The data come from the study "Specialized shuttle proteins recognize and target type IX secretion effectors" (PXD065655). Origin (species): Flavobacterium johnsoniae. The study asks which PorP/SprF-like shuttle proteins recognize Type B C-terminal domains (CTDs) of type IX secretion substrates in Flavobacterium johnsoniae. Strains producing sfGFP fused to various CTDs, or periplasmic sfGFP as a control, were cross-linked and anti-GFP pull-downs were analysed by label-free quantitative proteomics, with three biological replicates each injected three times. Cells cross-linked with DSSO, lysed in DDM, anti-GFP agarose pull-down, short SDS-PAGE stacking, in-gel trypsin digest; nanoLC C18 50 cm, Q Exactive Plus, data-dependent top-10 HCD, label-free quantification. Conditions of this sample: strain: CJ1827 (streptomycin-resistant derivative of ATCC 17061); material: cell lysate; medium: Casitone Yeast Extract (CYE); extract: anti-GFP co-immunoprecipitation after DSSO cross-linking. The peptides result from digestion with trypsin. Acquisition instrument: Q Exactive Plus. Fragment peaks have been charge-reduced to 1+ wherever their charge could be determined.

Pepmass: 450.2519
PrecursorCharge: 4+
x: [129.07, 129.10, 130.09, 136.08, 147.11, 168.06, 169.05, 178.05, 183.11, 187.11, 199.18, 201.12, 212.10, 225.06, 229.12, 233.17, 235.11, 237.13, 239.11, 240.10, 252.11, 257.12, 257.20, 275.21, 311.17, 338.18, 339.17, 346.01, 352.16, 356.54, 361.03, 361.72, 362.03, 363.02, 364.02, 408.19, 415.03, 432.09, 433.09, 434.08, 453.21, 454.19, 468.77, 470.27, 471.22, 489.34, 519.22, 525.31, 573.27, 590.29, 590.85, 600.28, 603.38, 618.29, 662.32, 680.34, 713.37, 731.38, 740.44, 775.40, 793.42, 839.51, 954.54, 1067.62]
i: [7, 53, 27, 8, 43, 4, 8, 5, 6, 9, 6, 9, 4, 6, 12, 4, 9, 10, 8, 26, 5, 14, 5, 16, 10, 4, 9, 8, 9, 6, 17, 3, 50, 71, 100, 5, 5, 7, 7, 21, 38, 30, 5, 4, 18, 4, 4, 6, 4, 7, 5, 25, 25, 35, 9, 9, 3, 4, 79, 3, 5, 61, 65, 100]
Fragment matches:
- 147.11: y1 +K
- 275.21: y2 +K
- 489.34: y4 +TI
- 603.38: y5 +N
- 740.44: y6 +H
- 839.51: y7 +V
- 954.54: y8 +D
- 1067.62: y9 +L
- 356.54: y9+++
- 590.85: y10++ +L
- 257.12: b2 +QQ
- 471.22: b4 +VD
- 618.29: b5 +F
- 731.38: b6 +L
- 129.10: y1-H2O
- 130.09: y1-NH3
- 257.20: y2-H2O
- 361.72: y6-H2O++
- 468.77: y8-H2O++
- 525.31: y9-H2O++
- 239.11: b2-H2O
- 240.10: b2-NH3
- 338.18: b3-H2O
- 339.17: b3-NH3
- 453.21: b4-H2O
- 454.19: b4-NH3
- 600.28: b5-H2O
- 590.29: a5
- 201.12: int LD-CO
- 229.12: int LD
- 237.13: int VH
- 252.11: int HN
- 352.16: int DVH
Proposed sequence: QQVDFLLDVHNTIKK
Reliability: firm
Modifications: none
Precursor mass error: +0.0 ppm
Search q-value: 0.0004
Source protein: Subtilase family protein (SAMN05444388_101751, A0A1M5H8U8)
Location: 178-192
Residues whose order the peaks leave open: V3-D4, T12-I13